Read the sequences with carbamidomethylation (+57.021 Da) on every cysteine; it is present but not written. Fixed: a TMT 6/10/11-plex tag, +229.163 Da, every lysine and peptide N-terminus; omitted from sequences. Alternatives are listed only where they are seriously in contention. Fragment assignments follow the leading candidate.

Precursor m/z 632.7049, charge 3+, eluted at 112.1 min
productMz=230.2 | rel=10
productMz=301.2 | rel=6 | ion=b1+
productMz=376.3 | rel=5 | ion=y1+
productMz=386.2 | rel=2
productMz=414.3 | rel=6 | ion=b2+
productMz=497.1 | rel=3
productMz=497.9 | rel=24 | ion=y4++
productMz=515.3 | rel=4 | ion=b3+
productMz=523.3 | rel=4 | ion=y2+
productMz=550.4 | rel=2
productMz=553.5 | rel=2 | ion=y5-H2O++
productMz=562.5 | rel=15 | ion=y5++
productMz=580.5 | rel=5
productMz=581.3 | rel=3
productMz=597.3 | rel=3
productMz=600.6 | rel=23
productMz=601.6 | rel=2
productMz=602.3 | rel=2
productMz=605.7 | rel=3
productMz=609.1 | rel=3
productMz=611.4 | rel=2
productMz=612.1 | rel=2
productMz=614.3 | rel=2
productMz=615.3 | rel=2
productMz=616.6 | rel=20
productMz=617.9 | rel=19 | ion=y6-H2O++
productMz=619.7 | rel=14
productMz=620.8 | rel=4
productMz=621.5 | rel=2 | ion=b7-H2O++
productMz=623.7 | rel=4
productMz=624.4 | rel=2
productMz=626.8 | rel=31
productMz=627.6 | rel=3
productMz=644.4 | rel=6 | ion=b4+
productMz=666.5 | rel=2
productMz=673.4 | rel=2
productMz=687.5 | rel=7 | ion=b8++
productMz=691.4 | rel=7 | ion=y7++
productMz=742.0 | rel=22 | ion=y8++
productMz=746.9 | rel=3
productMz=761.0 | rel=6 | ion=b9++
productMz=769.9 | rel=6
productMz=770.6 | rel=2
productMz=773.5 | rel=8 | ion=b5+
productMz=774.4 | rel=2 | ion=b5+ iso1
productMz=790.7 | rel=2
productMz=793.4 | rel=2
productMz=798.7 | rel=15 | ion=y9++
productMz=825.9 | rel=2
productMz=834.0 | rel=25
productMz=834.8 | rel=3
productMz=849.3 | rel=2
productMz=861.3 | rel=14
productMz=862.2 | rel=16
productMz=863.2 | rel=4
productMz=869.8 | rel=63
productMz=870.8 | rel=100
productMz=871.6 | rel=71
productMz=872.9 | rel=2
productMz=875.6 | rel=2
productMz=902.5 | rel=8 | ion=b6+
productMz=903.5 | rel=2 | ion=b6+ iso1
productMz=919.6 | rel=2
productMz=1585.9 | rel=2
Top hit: AITEEEKNFK
Confidence: very high, 99%
Runners-up: none in contention
Chemical formula: C77[13C]12H145N16[15N]3O25
Precursor error: -2.3 ppm
Intensity explained: 26%
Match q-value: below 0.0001

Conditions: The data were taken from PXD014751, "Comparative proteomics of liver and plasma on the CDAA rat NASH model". Organism(s): Rattus norvegicus. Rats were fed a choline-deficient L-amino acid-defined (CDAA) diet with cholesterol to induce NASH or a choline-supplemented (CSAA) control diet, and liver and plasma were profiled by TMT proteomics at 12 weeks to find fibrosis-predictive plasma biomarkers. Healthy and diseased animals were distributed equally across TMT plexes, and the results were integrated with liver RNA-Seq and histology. Recorded for this sample: strain: Han Wistar (RjHan:WI); time: 12 weeks on diet; diet: CDAA and CSAA animals mixed in one TMT plex. The digesting enzyme was trypsin. Acquisition details: instrument Orbitrap Fusion Lumos, fragmentation CID. Fragment m/z values are accurate only to about 0.5.